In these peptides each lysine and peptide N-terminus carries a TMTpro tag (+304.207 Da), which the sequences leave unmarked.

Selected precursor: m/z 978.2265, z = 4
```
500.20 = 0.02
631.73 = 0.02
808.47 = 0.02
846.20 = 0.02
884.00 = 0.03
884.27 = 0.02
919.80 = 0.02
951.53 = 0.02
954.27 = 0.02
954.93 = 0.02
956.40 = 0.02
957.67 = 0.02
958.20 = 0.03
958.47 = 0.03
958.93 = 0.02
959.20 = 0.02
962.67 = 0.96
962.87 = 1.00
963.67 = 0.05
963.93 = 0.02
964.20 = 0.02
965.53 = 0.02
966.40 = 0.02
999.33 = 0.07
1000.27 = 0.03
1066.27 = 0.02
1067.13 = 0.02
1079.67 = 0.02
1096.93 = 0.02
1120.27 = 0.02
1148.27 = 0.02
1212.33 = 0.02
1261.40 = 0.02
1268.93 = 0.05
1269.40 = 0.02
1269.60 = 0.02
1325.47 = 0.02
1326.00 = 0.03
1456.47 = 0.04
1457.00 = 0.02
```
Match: no reliable match
Observed mass: 3908.877 Da

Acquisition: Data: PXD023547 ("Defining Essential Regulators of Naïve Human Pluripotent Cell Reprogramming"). The sample comes from Homo sapiens. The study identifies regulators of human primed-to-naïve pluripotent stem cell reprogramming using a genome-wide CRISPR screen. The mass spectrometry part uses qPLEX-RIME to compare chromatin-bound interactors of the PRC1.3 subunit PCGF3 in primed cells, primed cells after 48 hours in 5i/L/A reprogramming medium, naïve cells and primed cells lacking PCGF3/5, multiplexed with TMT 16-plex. Conditions of this sample: material: pluripotent stem cell chromatin; extract: anti-PCGF3+5 chromatin immunoprecipitation (RIME). Digested with trypsin. Measured on Orbitrap Fusion Lumos (CID). Fragments were measured at unit resolution, so match them within 0.5 m/z.